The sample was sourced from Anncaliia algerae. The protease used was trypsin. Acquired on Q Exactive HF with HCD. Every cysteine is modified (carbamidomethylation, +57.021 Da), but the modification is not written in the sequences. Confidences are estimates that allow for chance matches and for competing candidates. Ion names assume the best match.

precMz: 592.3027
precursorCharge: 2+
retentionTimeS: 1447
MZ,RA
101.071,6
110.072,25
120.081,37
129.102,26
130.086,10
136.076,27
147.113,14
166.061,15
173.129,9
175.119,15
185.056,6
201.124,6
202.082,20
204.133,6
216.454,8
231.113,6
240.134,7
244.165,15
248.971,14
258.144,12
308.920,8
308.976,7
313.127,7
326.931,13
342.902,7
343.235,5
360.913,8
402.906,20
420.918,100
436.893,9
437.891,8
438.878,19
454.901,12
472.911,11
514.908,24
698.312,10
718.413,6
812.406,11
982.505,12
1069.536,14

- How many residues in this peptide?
  Its length is 10 residues.

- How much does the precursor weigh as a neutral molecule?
  1182.591 Da, the result of (m/z minus 1.00728) times 2.

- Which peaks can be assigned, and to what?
  147.113 (y1); 244.165 (y2); 343.235 (y3); 718.413 (y6); 202.082 (b2); 129.102 (y1-H2O); 130.086 (y1-NH3); 185.056 (b2-NH3); 120.081 (imm(F)); 136.076 (imm(Y))

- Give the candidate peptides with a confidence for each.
  SNYTFVEVPK
Match confidence: secure